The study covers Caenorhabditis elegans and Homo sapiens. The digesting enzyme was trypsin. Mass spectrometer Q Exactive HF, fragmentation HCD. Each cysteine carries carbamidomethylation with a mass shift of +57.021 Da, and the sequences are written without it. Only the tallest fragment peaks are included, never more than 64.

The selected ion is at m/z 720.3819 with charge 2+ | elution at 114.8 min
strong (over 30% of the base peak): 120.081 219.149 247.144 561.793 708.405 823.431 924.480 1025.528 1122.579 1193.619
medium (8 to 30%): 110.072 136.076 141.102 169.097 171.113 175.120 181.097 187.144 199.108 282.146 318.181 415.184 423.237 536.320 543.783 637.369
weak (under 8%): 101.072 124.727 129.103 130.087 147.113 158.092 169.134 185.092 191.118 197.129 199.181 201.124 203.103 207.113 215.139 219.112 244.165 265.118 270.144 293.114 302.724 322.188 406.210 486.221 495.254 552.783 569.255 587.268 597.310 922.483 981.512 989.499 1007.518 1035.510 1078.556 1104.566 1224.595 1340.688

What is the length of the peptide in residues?
It has 13 residues.

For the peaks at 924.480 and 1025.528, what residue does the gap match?
A residue mass of 101.048, that of threonine (T), matches the observed gap of 101.048.

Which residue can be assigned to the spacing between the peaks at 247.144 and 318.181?
Here the gap is 71.037, a match for alanine (A) with its residue mass of 71.037.

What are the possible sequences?
VFAPTTDATITFR - high

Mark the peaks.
[(175.120, "y1+"), (322.188, "y2+"), (423.237, "y3+"), (536.320, "y4+"), (637.369, "y5+"), (708.405, "y6+"), (823.431, "y7+"), (924.480, "y8+"), (1025.528, "y9+"), (1122.579, "y10+"), (561.793, "y10++"), (1193.619, "y11+"), (597.310, "y11++"), (1340.688, "y12+"), (247.144, "b2+"), (318.181, "b3+"), (158.092, "y1-NH3+"), (406.210, "y3-NH3+"), (1007.518, "y9-H2O+"), (1104.566, "y10-H2O+"), (552.783, "y10-H2O++"), (219.149, "a2+"), (141.102, "internal AP-CO"), (169.097, "internal AP"), (171.113, "internal PT-CO"), (181.097, "internal PT-H2O"), (185.092, "internal TT-H2O"), (187.144, "internal TI-CO"), (191.118, "internal FA-CO"), (197.129, "internal TI-H2O"), (199.108, "internal PT"), (203.103, "internal TT"), (215.139, "internal TI"), (219.112, "internal FA"), (270.144, "internal APT"), (415.184, "internal PTTD"), (486.221, "internal PTTDA"), (587.268, "internal PTTDAT"), (120.081, "imm. F")]

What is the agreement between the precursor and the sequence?
Theory gives m/z 720.3801; the error is then +2.5 ppm.